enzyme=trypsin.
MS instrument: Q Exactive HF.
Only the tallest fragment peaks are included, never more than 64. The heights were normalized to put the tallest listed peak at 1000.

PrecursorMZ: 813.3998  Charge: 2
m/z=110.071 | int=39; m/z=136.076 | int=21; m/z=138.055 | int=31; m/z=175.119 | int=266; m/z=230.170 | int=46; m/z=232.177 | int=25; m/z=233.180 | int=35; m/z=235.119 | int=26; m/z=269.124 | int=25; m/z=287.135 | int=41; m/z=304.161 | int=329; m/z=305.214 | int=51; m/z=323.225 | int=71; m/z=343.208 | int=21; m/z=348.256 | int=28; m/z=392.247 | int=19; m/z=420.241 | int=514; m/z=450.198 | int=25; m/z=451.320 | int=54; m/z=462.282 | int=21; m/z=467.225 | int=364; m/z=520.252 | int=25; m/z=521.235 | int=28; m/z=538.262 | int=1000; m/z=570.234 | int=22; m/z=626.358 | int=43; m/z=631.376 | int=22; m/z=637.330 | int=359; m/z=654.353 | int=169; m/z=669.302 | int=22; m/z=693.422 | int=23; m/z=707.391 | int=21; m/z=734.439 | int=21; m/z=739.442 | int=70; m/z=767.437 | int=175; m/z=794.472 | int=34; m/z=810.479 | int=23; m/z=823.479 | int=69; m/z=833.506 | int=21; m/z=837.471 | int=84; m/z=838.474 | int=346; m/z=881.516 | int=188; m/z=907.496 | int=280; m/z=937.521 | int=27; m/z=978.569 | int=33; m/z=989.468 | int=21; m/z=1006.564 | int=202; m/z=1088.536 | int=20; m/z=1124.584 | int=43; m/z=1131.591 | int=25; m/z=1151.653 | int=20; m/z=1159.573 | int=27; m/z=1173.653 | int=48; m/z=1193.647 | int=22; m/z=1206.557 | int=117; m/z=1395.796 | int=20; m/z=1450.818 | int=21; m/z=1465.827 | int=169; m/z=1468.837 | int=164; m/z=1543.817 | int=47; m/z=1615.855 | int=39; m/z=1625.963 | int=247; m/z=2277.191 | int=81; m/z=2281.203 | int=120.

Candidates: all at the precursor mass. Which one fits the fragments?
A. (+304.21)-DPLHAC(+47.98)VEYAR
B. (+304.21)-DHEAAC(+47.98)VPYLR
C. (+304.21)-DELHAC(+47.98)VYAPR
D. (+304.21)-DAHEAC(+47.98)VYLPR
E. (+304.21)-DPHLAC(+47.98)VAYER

Candidate E.

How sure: strong
Explained peaks: 110.071: immonium H; 136.076: immonium Y; 175.119: y(1); 235.119: internal PH; 287.135: y(2)-NH3; 304.161: y(2); 305.214: intact tag; 392.247: a(1); 420.241: b(1); 450.198: y(3)-NH3; 467.225: y(3); 520.252: y(4)-H2O; 521.235: y(4)-NH3; 538.262: y(4); 570.234: internal PHLAC(+47.98); 626.358: a(3); 637.330: y(5); 654.353: b(3); 669.302: internal PHLAC(+47.98)V; 739.442: a(4); 767.437: b(4); 810.479: a(5); 838.474: b(5); 989.468: b(6); 1088.536: b(7); 1159.573: b(8); 1206.557: y(10)